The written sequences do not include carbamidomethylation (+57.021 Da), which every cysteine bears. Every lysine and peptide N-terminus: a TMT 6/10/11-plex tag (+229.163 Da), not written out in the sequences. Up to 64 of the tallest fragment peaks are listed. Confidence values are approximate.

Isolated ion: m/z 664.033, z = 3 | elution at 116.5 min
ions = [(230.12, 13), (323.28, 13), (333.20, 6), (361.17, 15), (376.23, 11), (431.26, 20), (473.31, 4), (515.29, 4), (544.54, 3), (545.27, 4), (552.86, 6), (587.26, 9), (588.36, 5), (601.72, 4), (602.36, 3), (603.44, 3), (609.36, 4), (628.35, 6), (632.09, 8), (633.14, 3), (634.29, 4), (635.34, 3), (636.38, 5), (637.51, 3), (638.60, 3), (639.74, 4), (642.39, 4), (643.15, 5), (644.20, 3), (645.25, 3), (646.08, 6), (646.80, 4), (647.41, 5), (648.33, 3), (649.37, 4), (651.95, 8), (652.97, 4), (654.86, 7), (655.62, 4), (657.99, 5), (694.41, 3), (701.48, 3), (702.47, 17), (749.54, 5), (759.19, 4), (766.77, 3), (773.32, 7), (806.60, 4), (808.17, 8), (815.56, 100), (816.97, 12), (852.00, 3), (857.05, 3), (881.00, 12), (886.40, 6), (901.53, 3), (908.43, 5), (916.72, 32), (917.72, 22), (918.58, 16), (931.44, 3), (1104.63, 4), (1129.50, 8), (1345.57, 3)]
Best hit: MPEWIGGESELRK, probability 99%
Elemental formula: C83[13C]8H146N20[15N]2O25S
Calculated mass: 1989.0759 Da
Backbone bonds with an ion: 8 of 12
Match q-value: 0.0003
Source protein: Josephin-1 (JOSD1, Q15040)
Residues: 159-171
Measured neutral mass: 1989.077 Da
Residues whose order the peaks leave open: G6-E8, S9-E10, L11-R12
Fragment ions: 815.56 y12(2+), 431.26 y5(2+), 702.47 y10(2+), 361.17 b1, 323.28 y3(2+), 230.12 b2(2+), 376.23 y1, 587.26 b3, 808.17 b12(2+), 1129.50 b8, 773.32 b4, 333.20 a1, 886.40 b5, 552.86 y8(2+), 628.35 y3-NH3, 609.36 y9(2+), 1104.63 y8, 1345.57 b10

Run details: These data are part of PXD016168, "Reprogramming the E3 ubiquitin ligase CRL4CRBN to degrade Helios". The sample under study is from Homo sapiens. Experimental condition: run type: fraction series; strain: Jurkat; material: cells; health: T-cell acute lymphoblastic leukemia cell line; time: 4 hours; tmt channels: vehicle (DMSO) x3, ALV1 1 µM, ALV2 1 µM; fraction: 5. The peptides result from digestion with trypsin. These are CID spectra acquired on Orbitrap Fusion Lumos. Expect fragment mass errors of up to 0.5 m/z.